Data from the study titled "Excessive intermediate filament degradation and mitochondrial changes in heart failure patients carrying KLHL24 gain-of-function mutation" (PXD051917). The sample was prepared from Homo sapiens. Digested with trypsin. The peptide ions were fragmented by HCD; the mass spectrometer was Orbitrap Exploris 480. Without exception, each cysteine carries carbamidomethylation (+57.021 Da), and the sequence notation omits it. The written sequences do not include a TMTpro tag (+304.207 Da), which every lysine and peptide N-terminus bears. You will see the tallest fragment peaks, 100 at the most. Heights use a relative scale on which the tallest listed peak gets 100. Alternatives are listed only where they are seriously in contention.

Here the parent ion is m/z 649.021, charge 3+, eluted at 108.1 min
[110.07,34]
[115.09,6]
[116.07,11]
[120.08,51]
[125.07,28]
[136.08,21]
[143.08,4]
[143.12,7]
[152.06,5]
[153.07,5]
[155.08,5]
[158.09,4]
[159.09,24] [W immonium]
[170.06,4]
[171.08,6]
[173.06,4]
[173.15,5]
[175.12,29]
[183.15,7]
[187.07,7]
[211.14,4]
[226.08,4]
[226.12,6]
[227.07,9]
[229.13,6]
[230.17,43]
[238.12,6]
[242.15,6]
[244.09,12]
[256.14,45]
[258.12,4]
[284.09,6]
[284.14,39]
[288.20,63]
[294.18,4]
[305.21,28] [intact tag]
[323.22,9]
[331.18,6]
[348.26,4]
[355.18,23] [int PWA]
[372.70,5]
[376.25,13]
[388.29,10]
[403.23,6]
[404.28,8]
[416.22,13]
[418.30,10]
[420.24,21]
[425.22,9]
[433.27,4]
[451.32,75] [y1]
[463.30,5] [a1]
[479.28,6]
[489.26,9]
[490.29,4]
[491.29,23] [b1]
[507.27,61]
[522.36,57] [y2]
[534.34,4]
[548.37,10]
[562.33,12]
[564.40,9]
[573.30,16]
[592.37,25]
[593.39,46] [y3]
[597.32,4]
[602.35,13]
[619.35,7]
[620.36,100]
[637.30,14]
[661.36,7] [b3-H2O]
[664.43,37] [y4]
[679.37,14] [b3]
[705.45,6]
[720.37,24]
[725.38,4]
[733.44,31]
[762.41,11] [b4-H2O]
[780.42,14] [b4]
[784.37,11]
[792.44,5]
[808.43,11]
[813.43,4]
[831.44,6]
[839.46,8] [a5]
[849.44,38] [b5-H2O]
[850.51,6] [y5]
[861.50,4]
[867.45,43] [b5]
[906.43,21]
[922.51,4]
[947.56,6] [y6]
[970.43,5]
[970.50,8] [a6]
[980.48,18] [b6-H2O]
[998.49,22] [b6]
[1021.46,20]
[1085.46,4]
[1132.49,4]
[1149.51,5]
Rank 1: WTSTSMPWAAAK 0.99
PTMs: only the fixed ones
Share of listed intensity explained: 32%
Bonds covered: 10 of 11
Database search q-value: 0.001
From protein: Isoaspartyl peptidase/L-asparaginase (ASRGL1, Q7L266)
Protein positions: 278-289
Species: Homo sapiens
Observed mass: 1944.041 Da
Stretches of unproven order: T2-S3
Probable co-eluting peptide: DSLLQDGEFSM[Oxidation]DLR [z=3] - y1 at 175.12, y2 at 288.20, y3 at 403.23, b2 at 507.27, b3 at 620.36, y5 at 637.30, b4 at 733.44, y6 at 784.37, b5 at 861.50, y8 at 970.43, y9 at 1085.46